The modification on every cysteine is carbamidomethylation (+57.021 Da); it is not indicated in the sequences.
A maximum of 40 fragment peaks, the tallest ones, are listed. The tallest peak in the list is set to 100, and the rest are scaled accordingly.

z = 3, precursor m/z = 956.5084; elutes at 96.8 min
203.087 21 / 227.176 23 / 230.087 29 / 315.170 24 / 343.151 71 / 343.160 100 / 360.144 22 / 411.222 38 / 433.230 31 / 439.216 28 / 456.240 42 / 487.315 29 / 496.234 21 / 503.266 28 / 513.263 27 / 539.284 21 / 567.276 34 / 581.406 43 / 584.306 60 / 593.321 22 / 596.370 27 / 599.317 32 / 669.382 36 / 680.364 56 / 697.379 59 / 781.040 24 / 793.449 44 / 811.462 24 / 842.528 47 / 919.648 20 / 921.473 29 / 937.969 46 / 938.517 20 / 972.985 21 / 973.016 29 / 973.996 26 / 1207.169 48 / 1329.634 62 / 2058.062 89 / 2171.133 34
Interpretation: DNLLGALLIAGQFVIPEVCLYFHHK
Confidence: 0.90
Alternatives: none in contention
Mods: only the fixed ones | Bond coverage: 8 of 24 | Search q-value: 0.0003 | Neutral mass: 2866.503 Da | Residues whose order the peaks leave open: D1-L3, A10-I15, P16-K25
Annotation: internal LL (227.176); a3 (315.170); b3 (343.160); b4-NH3 (439.216); b4 (456.240); b5-NH3 (496.234); b5 (513.263); b6-NH3 (567.276); b6 (584.306); b7-NH3 (680.364); b7 (697.379); b8-NH3 (793.449); y16++ (972.985); y10 (1329.634); y17 (2058.062); y18 (2171.133)

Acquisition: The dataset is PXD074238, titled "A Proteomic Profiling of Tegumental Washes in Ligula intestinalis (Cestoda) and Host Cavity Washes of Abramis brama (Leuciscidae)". The study characterises the host–parasite interface between Ligula intestinalis plerocercoids and their fish host, the common bream. Proteomes of tegumental washes from the parasite surface and of body cavity washes from infected and uninfected bream were compared, with each sample run in duplicate. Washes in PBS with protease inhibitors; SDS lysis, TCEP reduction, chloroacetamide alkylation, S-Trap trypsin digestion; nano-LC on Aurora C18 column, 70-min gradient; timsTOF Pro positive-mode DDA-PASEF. Sample details: extract: PBS wash with protease inhibitors. The protein sample was treated with trypsin for digestion. MS instrument: timsTOF Pro.